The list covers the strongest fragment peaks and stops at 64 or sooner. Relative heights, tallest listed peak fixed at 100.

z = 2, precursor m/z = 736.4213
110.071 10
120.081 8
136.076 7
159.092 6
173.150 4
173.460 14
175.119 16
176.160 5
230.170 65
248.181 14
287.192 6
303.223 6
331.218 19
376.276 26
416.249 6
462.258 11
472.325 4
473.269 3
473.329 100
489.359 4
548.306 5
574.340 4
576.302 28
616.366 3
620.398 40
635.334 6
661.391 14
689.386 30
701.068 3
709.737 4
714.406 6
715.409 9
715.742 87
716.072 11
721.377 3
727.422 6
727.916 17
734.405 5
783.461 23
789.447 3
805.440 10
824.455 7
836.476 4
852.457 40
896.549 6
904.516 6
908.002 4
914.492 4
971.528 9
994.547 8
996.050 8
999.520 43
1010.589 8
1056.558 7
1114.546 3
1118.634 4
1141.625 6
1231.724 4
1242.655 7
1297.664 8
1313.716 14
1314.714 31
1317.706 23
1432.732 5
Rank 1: (tmt)-TMNIYFPK(tmt) (confidence 0.99)
Calculated monoisotopic mass: 1470.8311 Da | Error: -2.0 ppm | Cleavages seen: 7 of 7 | Taxon: Homo sapiens | Order not fixed by the main ion series: none
Ions assigned: Imm-F at 120.081, Imm-Y at 136.076, cleaved tag at 230.170, a1 at 303.223, b1 at 331.218, y1 at 376.276, b2 at 462.258, y2 at 473.329, a3 at 548.306, b3 at 576.302, y3 at 620.398, a4 at 661.391, b4 at 689.386, precursor-H2O++ at 727.422, precursor-NH3++ at 727.916, y4 at 783.461, a5 at 824.455, b5 at 852.457, y5 at 896.549, a6 at 971.528, b6 at 999.520, y6 at 1010.589, y7 at 1141.625

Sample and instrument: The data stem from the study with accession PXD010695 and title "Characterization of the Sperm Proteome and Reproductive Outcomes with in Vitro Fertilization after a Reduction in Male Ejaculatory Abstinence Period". The sample was sourced from Homo sapiens. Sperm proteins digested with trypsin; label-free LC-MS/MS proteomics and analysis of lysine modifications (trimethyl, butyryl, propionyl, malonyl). The sample: material: sperm from semen; clinical group: normal. The digest was prepared with trypsin. Mass spectrometer Orbitrap Fusion, fragmentation HCD.